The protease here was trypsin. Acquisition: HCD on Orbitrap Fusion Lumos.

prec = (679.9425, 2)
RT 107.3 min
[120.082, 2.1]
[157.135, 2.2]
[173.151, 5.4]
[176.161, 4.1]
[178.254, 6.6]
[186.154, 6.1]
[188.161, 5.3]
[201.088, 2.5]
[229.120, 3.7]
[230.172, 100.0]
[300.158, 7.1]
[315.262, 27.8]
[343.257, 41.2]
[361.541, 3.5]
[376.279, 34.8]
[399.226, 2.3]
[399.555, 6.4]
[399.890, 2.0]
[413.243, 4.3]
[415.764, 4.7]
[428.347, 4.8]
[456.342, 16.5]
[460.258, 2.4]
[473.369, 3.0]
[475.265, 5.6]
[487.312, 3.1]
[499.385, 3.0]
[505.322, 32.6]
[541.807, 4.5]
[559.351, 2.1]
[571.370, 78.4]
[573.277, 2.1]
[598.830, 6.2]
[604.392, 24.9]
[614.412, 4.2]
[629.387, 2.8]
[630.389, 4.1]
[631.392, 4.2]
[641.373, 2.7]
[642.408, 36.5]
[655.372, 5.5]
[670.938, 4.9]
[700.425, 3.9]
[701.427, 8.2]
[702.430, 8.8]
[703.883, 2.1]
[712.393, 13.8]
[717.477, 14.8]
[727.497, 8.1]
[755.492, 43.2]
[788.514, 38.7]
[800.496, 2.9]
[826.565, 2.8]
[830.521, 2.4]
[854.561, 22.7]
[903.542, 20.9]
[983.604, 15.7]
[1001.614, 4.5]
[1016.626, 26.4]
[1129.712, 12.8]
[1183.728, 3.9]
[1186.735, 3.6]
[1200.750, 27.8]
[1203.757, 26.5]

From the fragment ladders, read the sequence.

The 2+ precursor at m/z 679.9425 corresponds to a neutral mass of 1357.870 Da.

y series, read from the C-terminus, starting from water plus a proton (19.018):
y1 376.279: +357.261 = K(+229.16)
y2 505.322: +129.043 = E
y3 604.392: +99.070 = V
y4 717.477: +113.085 = L/I
y5 788.514: +71.037 = A
y6 903.542: +115.028 = D
y7 1016.626: +113.084 = L/I
Gap between the last y ion and the whole peptide (MH+): 342.25 = L/I with the terminal +229.16

b ions, from the N-terminus, starting at a proton (1.007):
b1 343.257: +342.250 = L/I with the terminal +229.16
b2 456.342: +113.085 = L/I
b3 571.370: +115.028 = D
b4 642.408: +71.038 = A
b5 755.492: +113.084 = L/I
b6 854.561: +99.069 = V
b7 983.604: +129.043 = E
Delta (MH+ - H2O - last b): 357.26 = K(+229.16)

Peptide: [TMT6plex]-LLDALVEK[TMT6plex] | calculated mass: 1357.859 Da. The steps do not tell L from I, so the letters chosen there are not shown by the ladders.

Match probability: 0.99
Ion assignments:
mz,ion
229.120,int(LD)
230.172,intact tag
300.158,int(LDA)
315.262,a1+
343.257,b1+
376.279,y1+
399.226,int(DALV)
413.243,int(LDAL)
428.347,a2+
456.342,b2+
487.312,y2-H2O+
505.322,y2+
571.370,b3+
604.392,y3+
614.412,a4+
642.408,b4+
670.938,precursor-H2O++
717.477,y4+
727.497,a5+
755.492,b5+
788.514,y5+
826.565,a6+
854.561,b6+
903.542,y6+
983.604,b7+
1016.626,y7+